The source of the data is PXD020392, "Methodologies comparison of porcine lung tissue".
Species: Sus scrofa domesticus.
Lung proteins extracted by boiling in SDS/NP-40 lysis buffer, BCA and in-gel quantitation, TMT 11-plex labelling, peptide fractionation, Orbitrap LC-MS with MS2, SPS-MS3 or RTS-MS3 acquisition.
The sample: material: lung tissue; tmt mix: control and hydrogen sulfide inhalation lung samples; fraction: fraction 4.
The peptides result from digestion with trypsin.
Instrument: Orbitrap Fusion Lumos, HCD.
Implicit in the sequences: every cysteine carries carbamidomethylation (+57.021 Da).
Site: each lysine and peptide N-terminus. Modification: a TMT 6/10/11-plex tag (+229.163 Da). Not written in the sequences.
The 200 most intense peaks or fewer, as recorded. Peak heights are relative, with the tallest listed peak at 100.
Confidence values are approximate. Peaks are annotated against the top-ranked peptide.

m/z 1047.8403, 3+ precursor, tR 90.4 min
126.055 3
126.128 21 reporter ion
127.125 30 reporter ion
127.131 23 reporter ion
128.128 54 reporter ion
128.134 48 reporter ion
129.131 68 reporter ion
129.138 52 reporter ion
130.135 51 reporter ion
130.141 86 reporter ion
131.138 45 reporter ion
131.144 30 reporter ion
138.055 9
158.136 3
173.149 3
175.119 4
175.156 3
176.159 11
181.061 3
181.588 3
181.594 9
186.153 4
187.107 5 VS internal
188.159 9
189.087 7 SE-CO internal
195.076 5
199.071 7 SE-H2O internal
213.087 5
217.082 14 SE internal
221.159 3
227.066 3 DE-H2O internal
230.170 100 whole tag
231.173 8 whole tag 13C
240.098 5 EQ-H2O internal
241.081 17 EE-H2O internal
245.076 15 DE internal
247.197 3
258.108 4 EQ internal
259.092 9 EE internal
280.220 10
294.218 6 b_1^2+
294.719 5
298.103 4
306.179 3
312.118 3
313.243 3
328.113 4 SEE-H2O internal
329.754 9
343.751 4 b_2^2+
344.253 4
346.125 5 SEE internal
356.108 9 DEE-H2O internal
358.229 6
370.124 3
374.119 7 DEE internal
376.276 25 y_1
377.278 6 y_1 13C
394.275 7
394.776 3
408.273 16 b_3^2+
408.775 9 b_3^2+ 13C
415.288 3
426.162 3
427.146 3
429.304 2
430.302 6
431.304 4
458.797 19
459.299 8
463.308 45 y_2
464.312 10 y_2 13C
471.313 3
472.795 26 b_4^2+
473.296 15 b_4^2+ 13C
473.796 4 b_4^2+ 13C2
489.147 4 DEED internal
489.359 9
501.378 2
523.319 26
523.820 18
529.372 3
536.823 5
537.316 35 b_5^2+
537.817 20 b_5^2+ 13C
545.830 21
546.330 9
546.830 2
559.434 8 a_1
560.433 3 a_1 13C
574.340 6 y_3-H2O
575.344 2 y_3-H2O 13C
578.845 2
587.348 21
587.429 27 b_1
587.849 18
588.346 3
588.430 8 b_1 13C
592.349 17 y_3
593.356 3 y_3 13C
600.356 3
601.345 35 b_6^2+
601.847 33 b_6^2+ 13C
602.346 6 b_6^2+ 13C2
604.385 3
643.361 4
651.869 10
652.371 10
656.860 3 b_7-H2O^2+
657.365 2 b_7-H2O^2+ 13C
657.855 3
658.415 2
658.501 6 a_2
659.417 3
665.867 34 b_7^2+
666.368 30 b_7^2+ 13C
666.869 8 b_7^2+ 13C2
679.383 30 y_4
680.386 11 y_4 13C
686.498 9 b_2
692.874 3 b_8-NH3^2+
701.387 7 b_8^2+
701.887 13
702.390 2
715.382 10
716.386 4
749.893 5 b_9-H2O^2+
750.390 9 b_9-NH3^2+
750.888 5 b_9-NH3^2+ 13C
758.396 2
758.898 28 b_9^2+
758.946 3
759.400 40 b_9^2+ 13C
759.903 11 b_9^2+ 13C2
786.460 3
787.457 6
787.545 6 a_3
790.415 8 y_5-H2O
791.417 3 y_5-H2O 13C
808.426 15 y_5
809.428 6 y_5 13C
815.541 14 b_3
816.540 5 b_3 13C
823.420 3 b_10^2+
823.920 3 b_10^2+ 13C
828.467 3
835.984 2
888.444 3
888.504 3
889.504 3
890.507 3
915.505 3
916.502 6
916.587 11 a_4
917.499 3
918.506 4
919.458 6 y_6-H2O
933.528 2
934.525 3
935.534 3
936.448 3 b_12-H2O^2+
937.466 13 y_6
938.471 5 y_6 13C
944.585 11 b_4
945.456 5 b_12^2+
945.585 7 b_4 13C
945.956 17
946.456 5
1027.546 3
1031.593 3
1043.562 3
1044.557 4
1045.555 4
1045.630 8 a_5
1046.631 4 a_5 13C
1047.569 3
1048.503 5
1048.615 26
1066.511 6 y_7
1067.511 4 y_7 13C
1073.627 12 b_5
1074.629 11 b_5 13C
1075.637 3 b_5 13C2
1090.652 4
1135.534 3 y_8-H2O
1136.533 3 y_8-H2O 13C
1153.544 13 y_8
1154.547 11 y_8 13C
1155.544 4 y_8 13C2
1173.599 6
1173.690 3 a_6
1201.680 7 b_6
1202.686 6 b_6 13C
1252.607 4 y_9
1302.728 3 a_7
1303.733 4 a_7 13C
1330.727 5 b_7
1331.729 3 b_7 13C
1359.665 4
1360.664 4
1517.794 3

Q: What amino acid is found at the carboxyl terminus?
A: K, lysine.

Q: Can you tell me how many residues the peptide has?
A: The peptide has 21 residues.

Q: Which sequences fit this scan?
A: KVEEEQEADEEDVSEEESESK
Confidence: 0.99